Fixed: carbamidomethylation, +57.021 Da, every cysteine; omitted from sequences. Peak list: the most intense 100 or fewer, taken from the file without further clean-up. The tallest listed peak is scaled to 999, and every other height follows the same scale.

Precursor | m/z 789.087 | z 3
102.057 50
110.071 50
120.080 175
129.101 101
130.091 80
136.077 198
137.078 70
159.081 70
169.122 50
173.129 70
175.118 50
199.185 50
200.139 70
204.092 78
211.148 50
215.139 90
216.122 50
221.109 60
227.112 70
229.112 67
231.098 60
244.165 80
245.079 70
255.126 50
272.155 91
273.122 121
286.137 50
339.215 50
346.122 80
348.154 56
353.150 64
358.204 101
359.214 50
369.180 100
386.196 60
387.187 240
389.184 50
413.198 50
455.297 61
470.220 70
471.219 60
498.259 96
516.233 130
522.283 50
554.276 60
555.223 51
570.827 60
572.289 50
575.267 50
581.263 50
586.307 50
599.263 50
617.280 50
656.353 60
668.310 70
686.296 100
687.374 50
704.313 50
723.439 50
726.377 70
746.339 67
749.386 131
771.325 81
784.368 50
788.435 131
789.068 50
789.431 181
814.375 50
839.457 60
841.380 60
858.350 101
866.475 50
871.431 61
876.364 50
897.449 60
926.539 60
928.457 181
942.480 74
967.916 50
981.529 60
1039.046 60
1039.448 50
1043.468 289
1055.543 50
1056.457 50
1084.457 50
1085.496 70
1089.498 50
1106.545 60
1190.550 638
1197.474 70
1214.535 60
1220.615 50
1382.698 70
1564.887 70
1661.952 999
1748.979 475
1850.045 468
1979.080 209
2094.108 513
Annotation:
- y14, 1661.952
- y18, 2094.108
- y15, 1748.979
- y16, 1850.045
- b4, 387.187
- y17, 1979.080
- imm. F, 120.080
- b5, 516.233
- b4-18, 369.180
- b7-18, 686.296
- b3, 272.155
- a3, 244.165
- int(DET), 346.122
- y13, 1564.887
- int(DE), 245.079
- b2, 159.081
- y17-17^2, 981.529
- int(ET), 231.098
- y9^2, 570.827
- y18-17^2, 1039.046
- imm. E, 102.057
- y1, 175.118
- b7, 704.313
- b6-18, 599.263
- int(PL), 211.148
- int(GID), 286.137
- b6, 617.280
- y15-17^2, 866.475
- y6, 723.439
Peptide call: TGIDETSPPLVDNFRPLQPLR (prob. 99%)
Calculated monoisotopic mass: 2364.2438 Da | Matched intensity: 44% | Bonds covered: 10 of 20 | Order taken from the database: T1-G2, P9-D12, N13-R15, P16-L20

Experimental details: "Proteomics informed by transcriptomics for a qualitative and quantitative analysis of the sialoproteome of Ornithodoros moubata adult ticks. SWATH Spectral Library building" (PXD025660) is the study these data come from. The sample is from Ornithodoros moubata. The study characterises the saliva proteome of adult female and male Ornithodoros moubata soft ticks to find candidate antigens for anti-tick vaccines. Three biological replicate saliva pools per sex were analysed by DDA LC-MS/MS and SWATH-MS, with a pooled sample used to build the SWATH spectral library. This dataset holds the library-building run. The sample: material: saliva; time: adult, newly moulted, 4 months old; treatment: pilocarpine-stimulated salivation. Protein digestion was performed with trypsin. Instrument: TripleTOF 6600.